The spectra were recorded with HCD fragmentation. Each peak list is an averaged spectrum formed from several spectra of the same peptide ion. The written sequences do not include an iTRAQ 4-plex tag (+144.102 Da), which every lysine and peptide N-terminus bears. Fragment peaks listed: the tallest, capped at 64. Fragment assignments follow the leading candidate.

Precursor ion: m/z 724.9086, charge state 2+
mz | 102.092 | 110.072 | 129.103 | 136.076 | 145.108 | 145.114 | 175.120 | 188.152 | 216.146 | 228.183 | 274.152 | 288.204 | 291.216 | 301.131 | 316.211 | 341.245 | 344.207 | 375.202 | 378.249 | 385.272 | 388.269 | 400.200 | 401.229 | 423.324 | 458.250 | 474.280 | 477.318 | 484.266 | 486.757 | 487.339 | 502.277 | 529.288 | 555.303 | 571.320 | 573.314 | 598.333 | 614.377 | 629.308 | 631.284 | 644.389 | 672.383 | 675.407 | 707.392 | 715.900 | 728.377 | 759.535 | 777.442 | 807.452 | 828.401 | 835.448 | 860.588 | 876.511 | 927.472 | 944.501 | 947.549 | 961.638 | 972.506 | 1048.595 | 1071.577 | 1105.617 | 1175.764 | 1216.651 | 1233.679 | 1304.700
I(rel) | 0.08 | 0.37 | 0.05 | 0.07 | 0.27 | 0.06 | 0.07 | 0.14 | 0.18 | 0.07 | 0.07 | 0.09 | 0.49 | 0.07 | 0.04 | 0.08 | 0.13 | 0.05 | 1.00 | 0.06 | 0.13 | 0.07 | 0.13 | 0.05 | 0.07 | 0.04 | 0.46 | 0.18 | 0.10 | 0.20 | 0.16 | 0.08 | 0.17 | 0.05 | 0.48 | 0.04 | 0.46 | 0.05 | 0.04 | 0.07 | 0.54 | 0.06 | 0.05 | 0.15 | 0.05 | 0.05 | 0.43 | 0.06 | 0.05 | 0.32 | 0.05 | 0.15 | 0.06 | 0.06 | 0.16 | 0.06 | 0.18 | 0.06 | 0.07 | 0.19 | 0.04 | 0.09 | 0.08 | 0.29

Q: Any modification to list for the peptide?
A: No reportable modification.

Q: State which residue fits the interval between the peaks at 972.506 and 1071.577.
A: The difference is 99.071, which corresponds to valine (V), residue mass 99.068.

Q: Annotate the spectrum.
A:
- H immonium, 110.07
- Y immonium, 136.08
- tag ion, 145.11
- a1, 188.15
- b1, 216.15
- y1, 291.22
- int. YH, 301.13
- a2, 316.21
- b2, 344.21
- y2, 378.25
- int. VYH, 400.20
- b3, 401.23
- y7 2+, 474.28
- y3, 477.32
- b4-H2O, 484.27
- b8 2+, 486.76
- b4, 502.28
- b5-H2O, 555.30
- b5, 573.31
- y4, 614.38
- a6, 644.39
- b6, 672.38
- prec-H2O 2+, 715.90
- y5, 777.44
- a7, 807.45
- b7, 835.45
- y6, 876.51
- a8, 944.50
- y7, 947.55
- b8, 972.51
- y8, 1048.60
- b9, 1071.58
- y9, 1105.62
- y10-NH3, 1216.65
- y10, 1233.68

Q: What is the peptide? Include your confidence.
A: AQGTAVYHVSK
Estimated confidence: confident

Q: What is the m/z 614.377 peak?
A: That peak, m/z 614.377, is y4: the last 4 residues (HVSK), charge 1+.